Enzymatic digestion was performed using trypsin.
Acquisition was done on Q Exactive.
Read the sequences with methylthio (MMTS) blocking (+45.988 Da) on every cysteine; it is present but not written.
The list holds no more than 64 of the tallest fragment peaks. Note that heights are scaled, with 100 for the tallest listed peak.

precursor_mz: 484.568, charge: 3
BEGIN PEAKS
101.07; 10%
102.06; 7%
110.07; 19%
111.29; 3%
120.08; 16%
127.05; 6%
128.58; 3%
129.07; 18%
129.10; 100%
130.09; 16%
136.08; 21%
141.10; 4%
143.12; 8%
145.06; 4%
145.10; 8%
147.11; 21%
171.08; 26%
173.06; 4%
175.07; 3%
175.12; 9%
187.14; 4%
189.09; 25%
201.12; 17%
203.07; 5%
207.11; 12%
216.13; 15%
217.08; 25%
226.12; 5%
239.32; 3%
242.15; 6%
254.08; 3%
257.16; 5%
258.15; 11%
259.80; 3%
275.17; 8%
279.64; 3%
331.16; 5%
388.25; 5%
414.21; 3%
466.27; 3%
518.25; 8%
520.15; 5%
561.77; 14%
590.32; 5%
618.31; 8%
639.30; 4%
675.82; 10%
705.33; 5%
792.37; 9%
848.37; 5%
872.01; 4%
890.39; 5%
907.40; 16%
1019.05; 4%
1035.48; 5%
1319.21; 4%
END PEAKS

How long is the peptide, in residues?
Length: 13 residues.

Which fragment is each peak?
147.11: y1 +K | 275.17: y2 +Q | 388.25: y3 +L | 590.32: y5 +SD | 705.33: y6 +D | 792.37: y7 +S | 907.40: y8 +D | 518.25: y9++ +K | 561.77: y10++ +S | 618.31: y11++ +I | 675.82: y12++ +D | 217.08: b2 +TD | 129.10: y1-H2O | 130.09: y1-NH3 | 257.16: y2-H2O | 258.15: y2-NH3 | 890.39: y8-NH3 | 189.09: a2 | 331.16: internal SKD | 101.07: immonium Q

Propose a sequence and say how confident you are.
TDISKDSDSDLQK
ID confidence: 0.99
Alternative assignments: n/a

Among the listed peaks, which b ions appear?
b2.

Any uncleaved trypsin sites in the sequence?
Cleavage was missed after K5, for a total of 1.

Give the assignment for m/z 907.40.
That's y8 at m/z 907.40, in other words the last 8 residues (DSDSDLQK), charge 1+.

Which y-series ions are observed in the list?
y1, y2, y3, y5, y6, y7, y8, y9, y10, y11 and y12.